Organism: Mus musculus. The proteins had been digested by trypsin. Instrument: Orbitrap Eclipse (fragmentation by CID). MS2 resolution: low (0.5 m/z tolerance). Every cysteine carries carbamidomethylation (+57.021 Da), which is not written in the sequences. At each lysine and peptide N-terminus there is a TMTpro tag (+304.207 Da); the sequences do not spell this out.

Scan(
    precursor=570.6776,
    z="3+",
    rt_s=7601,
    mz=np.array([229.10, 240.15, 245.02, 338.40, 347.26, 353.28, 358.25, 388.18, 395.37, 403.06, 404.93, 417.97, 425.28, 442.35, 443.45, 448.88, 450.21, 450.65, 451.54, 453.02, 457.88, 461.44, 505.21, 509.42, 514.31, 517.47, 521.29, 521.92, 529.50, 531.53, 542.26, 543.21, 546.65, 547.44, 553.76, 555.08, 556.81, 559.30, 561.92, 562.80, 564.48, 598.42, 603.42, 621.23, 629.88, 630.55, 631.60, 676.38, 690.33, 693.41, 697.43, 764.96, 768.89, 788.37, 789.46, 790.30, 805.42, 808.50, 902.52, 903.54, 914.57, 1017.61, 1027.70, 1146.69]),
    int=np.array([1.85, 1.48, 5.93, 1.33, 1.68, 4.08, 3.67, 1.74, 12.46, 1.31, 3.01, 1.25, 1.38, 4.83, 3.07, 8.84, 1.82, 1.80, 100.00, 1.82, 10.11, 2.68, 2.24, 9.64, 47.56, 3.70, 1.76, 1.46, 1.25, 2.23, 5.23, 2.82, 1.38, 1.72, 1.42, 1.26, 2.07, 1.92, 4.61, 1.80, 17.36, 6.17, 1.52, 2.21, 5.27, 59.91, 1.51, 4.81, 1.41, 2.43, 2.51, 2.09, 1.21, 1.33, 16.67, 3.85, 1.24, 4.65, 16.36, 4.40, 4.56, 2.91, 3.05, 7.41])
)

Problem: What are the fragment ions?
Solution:
  564.48 y2 +LK
  693.41 y3 +E
  808.50 y4 +D
  404.93 y4++
  461.44 y5++ +I
  676.38 b3 +IEE
  789.46 b4 +I
  395.37 b4++
  902.52 b5 +I
  1017.61 b6 +D
  509.42 b6++
  1146.69 b7 +E
  630.55 b8++ +L
  451.54 y1 or b5++
  790.30 b4 isotope

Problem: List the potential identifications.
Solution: IEEIIDELK, secure, 99%

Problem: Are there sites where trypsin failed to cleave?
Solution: It has none.